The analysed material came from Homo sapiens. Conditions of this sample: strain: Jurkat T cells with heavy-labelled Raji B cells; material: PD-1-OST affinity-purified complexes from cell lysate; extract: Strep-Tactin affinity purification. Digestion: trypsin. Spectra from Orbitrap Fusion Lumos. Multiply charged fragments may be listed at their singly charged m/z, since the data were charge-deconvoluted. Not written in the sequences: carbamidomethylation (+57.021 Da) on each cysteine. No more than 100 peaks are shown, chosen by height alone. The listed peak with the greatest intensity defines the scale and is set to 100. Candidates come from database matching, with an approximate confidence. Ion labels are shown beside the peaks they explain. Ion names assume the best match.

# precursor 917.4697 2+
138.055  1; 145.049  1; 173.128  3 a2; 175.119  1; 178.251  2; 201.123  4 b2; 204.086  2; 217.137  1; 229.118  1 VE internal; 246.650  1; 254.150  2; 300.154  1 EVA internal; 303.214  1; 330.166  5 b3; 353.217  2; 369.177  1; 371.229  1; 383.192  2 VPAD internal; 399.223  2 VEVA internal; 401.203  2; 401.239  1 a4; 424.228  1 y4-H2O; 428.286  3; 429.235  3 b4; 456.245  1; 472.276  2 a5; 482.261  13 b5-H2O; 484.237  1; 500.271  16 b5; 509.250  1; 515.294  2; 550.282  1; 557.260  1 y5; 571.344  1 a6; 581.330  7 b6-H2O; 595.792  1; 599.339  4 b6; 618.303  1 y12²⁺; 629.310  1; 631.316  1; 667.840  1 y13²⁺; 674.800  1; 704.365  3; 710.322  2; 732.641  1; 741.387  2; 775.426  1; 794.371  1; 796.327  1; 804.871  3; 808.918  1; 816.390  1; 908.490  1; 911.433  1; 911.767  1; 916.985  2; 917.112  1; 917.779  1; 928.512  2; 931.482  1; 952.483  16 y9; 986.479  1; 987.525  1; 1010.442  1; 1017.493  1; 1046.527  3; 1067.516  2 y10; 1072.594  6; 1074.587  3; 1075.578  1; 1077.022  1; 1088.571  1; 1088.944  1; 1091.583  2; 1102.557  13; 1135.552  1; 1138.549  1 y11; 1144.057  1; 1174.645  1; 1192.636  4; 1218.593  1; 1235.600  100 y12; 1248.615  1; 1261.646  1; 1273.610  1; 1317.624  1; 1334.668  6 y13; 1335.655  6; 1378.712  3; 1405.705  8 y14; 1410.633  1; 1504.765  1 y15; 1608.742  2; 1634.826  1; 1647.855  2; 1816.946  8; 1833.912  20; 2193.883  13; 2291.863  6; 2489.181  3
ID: TVEVAVPADPANLDSEAK[+8.0142] (confidence 0.90)
Chemical formula: C72[13C]6H128N18[15N]2O30 | Theoretical neutral mass: 1832.9247 Da | Error: +0.1 ppm | Bonds covered: 9 of 17 | Protein: Acetyl-CoA carboxylase 2 (ACACB, O00763) | Position in protein: 2103-2120 | Neutral mass: 1832.925 Da | Residues the ladder does not order: T1-V2, P10-L13, D14-K18